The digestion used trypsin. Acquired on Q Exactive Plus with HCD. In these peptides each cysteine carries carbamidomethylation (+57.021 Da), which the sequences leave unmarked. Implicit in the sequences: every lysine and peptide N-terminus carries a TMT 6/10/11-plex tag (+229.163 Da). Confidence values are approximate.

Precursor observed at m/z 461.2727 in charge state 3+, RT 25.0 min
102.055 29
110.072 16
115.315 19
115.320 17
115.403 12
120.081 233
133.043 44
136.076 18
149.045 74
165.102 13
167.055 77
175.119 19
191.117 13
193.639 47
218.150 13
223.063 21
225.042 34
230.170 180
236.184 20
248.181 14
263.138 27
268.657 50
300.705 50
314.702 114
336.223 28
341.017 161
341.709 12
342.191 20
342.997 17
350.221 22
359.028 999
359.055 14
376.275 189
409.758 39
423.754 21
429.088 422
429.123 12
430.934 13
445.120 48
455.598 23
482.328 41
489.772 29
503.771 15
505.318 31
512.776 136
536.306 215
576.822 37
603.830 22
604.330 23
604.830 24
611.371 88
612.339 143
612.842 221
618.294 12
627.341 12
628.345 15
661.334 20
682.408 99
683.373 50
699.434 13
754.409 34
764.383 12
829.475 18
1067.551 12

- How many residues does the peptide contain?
  The peptide has 7 residues.

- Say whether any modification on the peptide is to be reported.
  The answer is no.

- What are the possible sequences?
  RLEAFCK [high, 99%]

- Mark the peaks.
  Imm-E 102.055
Imm-F 120.081
Imm-C(cam) 133.043
b1^2 193.639
cleaved tag 230.170
y2^2 268.657
b3^2 314.702
b4-17^2 341.709
y3^2 342.191
b4^2 350.221
y1 376.275
b5^2 423.754
p-17^3 455.598
b2-17 482.328
y6-18^2 489.772
b6^2 503.771
y2 536.306
b3-17 611.371
b4-17 682.408
y3 683.373
b4 699.434
y4 754.409
b5-17 829.475